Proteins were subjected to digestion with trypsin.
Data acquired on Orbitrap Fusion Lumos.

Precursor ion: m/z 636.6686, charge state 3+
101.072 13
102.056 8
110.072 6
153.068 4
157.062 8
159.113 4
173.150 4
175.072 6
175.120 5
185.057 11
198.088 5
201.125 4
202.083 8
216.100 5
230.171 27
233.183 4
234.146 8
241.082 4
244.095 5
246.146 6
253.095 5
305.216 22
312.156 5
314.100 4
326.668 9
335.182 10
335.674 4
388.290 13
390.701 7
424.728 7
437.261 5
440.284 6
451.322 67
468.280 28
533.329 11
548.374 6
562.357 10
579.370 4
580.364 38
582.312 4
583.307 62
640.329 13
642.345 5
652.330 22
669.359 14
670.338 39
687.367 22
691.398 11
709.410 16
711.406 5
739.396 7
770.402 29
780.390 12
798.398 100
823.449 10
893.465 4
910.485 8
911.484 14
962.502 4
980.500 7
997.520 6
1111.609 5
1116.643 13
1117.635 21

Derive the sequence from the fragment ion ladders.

Precursor: m/z 636.6686; charge: 3+; neutral mass: 1906.984 Da.

y series | from C-terminus | start H2O + H+ (19.018):
y1 451.322: +432.304 = K(+304.21)
y2 580.364: +129.042 = E
y3 709.410: +129.046 = E
y4 823.449: +114.039 = N
y5 910.485: +87.036 = S
y6 997.520: +87.035 = S
MH+ exceeds the last y ion by 910.47, corresponding to residues not identified by this step

b-ion ladder, read starting at the N-terminus, from a single proton (1.007):
b1 468.280: +467.273 = Y with the terminal +304.21
b2 583.307: +115.027 = D
b3 670.338: +87.031 = S
b4 798.398: +128.060 = Q
b5 911.484: +113.086 = L/I

Record: peptide (+304.21)-YDSQLSSNEEK(+304.21), matched; mass 1906.977 Da, calculated. These steps cannot tell L from I.

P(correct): 99%
Identified fragments:
101.072 → imm Q
102.056 → imm E
157.062 → SS-H2O internal
175.072 → SS internal
198.088 → SQ-H2O internal
201.125 → LS internal
202.083 → SN internal
216.100 → SQ internal
244.095 → NE internal
305.216 → intact tag
440.284 → a1
451.322 → y1
468.280 → b1
562.357 → y2-H2O
580.364 → y2
583.307 → b2
642.345 → a3
652.330 → b3-H2O
670.338 → b3
691.398 → y3-H2O
709.410 → y3
770.402 → a4
780.390 → b4-H2O
798.398 → b4
823.449 → y4
893.465 → b5-H2O
910.485 → y5
911.484 → b5
980.500 → b6-H2O
997.520 → y6